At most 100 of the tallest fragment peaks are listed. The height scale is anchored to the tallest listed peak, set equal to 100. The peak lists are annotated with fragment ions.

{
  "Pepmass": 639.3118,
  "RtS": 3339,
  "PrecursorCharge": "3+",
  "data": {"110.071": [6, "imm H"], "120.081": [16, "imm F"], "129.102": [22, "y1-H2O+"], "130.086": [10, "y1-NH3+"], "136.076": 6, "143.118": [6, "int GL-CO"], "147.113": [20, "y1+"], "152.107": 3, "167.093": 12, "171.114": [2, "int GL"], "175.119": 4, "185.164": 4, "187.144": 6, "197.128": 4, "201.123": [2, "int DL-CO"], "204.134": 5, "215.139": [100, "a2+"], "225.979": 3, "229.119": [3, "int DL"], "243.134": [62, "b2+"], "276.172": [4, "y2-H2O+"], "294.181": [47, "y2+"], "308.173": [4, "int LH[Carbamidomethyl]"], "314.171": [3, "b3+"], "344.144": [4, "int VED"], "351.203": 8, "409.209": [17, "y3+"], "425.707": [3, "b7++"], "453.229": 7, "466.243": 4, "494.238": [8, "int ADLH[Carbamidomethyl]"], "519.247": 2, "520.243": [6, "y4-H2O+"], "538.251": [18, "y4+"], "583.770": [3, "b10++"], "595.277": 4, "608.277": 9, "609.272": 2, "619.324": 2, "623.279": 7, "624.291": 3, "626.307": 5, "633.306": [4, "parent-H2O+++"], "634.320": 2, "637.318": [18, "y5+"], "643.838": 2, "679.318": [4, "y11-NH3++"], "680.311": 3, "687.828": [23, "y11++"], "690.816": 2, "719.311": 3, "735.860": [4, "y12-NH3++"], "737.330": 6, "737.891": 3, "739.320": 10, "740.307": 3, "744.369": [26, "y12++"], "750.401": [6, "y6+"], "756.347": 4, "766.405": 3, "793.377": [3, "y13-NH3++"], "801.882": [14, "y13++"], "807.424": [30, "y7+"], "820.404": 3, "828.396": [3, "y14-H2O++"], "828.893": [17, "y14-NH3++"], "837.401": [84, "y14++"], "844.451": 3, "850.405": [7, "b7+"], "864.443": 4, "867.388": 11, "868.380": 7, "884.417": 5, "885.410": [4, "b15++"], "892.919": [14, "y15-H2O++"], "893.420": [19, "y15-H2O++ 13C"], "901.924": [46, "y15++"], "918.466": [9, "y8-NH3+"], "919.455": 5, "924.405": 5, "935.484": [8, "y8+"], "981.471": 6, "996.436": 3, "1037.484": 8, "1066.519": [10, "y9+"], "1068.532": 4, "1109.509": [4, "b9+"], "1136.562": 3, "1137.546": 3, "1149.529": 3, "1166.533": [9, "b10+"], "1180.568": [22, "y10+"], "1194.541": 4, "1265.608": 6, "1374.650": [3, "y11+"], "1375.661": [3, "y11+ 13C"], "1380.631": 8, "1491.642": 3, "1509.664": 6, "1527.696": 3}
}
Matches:
  LEADLH[Carbamidomethyl]NMQGLVEDFK 90%
Modified residues: carbamidomethylation on H6
Elemental formula: C83H130N22O28S
Mass error: -0.5 ppm
Cleavages seen: 15 of 15
Neutral mass: 1914.914 Da
Order not shown by the fragments: none

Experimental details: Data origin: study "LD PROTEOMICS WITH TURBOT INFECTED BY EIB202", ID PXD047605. The origin of the sample is Scophthalmus maximus. Recorded for this sample: material: liver lipid droplets; time: 48 hours post-injection; treatment: PBS injection (control). The proteins were cleaved with trypsin. Spectra were recorded on Q Exactive HF using HCD fragmentation.